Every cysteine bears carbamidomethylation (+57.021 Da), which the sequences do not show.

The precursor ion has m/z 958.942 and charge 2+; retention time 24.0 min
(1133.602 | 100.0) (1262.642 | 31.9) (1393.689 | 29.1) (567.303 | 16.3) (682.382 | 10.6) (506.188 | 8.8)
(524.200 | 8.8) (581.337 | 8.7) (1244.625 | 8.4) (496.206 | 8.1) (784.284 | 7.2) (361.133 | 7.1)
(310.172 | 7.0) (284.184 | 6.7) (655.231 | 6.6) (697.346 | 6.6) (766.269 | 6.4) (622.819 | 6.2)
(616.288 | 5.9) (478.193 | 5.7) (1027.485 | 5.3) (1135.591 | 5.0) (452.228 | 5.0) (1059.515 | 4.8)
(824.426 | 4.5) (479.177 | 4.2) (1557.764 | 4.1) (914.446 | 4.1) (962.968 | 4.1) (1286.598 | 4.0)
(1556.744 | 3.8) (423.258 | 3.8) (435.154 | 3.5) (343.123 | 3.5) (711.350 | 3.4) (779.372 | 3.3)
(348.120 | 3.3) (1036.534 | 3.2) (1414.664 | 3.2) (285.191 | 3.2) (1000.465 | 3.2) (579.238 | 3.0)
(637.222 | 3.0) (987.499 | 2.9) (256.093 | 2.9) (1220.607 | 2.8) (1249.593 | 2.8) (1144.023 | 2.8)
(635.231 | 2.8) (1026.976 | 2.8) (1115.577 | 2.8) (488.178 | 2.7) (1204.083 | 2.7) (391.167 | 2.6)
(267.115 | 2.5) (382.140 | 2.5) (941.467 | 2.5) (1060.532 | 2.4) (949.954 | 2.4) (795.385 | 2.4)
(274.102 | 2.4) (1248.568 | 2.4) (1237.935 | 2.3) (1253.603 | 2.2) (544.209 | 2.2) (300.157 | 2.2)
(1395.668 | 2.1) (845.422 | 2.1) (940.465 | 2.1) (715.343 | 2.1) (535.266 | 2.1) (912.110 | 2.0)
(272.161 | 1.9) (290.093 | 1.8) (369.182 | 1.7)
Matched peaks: 310.172: y2 | 423.258: y3 | 581.337: y5 | 682.382: y6 | 1036.534: y7 | 1133.602: y8 | 567.303: y8++ | 1262.642: y9 | 1393.689: y10 | 697.346: y10++ | 1556.744: y11 | 274.102: b3 | 361.133: b4 | 524.200: b5 | 655.231: b6 | 784.284: b7 | 1115.577: y8-H2O | 1244.625: y9-H2O | 622.819: y9-H2O++ | 256.093: b3-H2O | 343.123: b4-H2O | 506.188: b5-H2O | 637.222: b6-H2O | 766.269: b7-H2O | 496.206: a5 | 949.954: precursor-H2O++ | 272.161: internal SAL | 382.140: internal SYM | 452.228: internal PK(+226.08) | 711.350: internal PK(+226.08)TSA | 824.426: internal PK(+226.08)TSAL
Matches: {"ASDSYMEPK(+226.08)TSALYK": "high, 90%"}
PTMs: biotinylation on K9
Molecular formula: C84H129N19O28S2
Theoretical neutral mass: 1915.8696 Da
Share of listed intensity explained: 70%
Bonds covered: 10 of 14
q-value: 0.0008
Observed mass: 1915.869 Da
Order not fixed by the main ion series: A1-D3, S11-A12, Y14-K15

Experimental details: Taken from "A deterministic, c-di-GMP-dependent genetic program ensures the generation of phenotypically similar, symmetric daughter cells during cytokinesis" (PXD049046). Source species: Myxococcus xanthus. Sample conditions: material: cells; treatment: biotin 100 µM and cephalexin 35 µg/ml; time: 4 h; medium: 1% CTT liquid medium; extract: streptavidin enrichment of biotinylated proteins, on-bead tryptic digest. Cleaved with trypsin. Acquisition: HCD on Orbitrap Exploris 480.